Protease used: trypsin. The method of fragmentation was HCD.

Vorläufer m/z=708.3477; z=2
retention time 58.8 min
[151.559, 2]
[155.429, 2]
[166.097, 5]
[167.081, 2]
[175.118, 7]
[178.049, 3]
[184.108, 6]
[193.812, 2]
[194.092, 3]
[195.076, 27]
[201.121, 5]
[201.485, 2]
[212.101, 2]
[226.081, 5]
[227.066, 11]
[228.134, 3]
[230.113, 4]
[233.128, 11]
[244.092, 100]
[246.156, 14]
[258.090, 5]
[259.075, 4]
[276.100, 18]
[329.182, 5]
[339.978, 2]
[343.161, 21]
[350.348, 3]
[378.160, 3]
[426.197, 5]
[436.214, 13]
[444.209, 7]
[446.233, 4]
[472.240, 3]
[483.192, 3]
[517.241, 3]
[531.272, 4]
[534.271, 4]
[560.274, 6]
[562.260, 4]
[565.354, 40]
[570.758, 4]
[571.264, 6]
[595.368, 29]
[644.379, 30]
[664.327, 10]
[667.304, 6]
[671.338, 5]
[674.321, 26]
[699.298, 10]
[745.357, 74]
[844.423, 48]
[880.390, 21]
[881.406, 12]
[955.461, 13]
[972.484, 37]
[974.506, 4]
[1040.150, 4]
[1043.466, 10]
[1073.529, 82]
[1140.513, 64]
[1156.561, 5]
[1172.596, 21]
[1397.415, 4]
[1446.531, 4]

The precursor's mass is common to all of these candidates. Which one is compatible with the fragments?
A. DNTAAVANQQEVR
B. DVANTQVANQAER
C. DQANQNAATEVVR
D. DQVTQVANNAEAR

The answer is D.

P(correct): 0.99
Assignments: y(1) at 175.118, int. VT at 201.121, int. TQ-H2O at 212.101, b(2)-H2O at 226.081, b(2)-NH3 at 227.066, int. QV at 228.134, int. TQ at 230.113, b(2) at 244.092, y(2) at 246.156, int. QVT at 329.182, b(3) at 343.161, b(4)-H2O at 426.197, b(4) at 444.209, y(4) at 446.233, y(5) at 560.274, b(6) at 671.338, y(6) at 674.321, y(7) at 745.357, y(8) at 844.423, y(9)-NH3 at 955.461, y(9) at 972.484, y(10) at 1073.529, y(11) at 1172.596